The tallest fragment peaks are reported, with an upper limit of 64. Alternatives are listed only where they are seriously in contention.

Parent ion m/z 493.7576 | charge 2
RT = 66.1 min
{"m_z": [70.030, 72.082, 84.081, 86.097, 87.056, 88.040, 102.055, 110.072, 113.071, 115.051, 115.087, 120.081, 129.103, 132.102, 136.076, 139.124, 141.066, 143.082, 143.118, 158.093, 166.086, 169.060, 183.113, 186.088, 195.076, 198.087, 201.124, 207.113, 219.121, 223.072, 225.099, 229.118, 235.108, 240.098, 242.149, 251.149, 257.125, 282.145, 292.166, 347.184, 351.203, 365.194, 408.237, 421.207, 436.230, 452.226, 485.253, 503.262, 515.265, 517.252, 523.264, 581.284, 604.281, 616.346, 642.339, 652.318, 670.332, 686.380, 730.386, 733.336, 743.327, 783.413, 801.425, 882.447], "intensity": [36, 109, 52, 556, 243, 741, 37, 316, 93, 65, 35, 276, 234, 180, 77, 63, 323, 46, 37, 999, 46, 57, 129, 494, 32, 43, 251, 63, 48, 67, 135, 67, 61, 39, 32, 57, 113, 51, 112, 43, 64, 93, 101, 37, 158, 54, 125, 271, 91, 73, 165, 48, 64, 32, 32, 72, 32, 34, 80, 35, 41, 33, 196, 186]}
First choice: NAANIHSFI
How sure: 99%
Alternative assignments: none
Precursor mass error: +2.5 ppm | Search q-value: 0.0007 | Protein match: ATP-binding cassette sub-family B member 5 (ABCB5, Q2M3G0) | Position in protein: 1130-1138 | Taxon: Homo sapiens | Precursor neutral mass: 985.501 Da
Labelled peaks:
  86.097 imm. L/I
  87.056 a1
  110.072 imm. H
  115.087 AA-CO internal
  120.081 imm. F
  132.102 y1
  143.082 AA internal
  158.093 a2
  169.060 b2-NH3
  186.088 b2
  207.113 SF-CO internal
  225.099 HS internal
  235.108 SF internal
  240.098 b3-NH3
  251.149 IH internal
  257.125 b3
  365.194 NIH internal
  436.230 ANIH internal
  452.226 NIHS internal
  485.253 y4-H2O
  503.262 y4
  604.281 b6-NH3
  616.346 y5
  730.386 y6
  783.413 y7-H2O
  801.425 y7

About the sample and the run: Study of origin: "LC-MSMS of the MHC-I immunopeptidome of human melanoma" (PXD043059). Species: Homo sapiens. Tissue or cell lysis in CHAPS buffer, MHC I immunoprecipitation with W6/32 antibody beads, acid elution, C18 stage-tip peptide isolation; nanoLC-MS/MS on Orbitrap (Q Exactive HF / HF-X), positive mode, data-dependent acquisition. Conditions of this sample: extract: MHC class I immunoprecipitated peptides. Data were acquired on peptides that had not been treated with a protease.